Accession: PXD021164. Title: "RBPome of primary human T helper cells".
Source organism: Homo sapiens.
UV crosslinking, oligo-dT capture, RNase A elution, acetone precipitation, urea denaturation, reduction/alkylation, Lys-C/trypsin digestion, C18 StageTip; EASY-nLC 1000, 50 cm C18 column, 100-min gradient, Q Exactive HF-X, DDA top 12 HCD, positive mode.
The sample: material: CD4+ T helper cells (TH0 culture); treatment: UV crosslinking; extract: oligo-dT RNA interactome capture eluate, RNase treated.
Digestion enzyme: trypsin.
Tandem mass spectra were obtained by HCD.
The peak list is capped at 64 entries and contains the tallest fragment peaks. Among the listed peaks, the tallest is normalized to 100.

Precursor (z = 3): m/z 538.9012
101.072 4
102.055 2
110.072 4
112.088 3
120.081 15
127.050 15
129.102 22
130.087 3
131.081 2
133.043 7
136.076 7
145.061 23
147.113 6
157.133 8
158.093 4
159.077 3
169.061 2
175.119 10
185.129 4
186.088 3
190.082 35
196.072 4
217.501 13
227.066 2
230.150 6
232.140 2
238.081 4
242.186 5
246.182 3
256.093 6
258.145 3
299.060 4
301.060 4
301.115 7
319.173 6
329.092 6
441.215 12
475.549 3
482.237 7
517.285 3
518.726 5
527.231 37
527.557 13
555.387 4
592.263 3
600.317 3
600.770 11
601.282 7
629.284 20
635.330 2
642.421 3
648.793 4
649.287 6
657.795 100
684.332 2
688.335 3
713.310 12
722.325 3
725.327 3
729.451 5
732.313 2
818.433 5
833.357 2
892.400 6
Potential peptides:
1. [Carbamidomethyl]-DQGGFGDRNEYGSR (uncertain, 40%)
2. D[Carbamidomethyl]QGGFGDRNEYGSR (outside chance, 30%)
3. another sequence or form (outside chance, 30%)
Observed mass: 1613.682 Da
Identified fragments (top candidate): y12(2+) (657.795), a1 (145.061), y11(2+) (629.284), imm F (120.081), y7(2+) (441.215), y13-NH3(2+) (713.310), y10(2+) (600.770), y1 (175.119), imm Y (136.076), y4 (482.237), b2 (301.115), y12-NH3(2+) (649.287), y3 (319.173), y9-NH3(2+) (518.726), y1-NH3 (158.093), imm Q (101.072), y12-H2O(2+) (648.793), QG internal (186.088), y10-NH3(2+) (592.263), y6 (725.327), imm R-NH3 (112.088), imm E (102.055)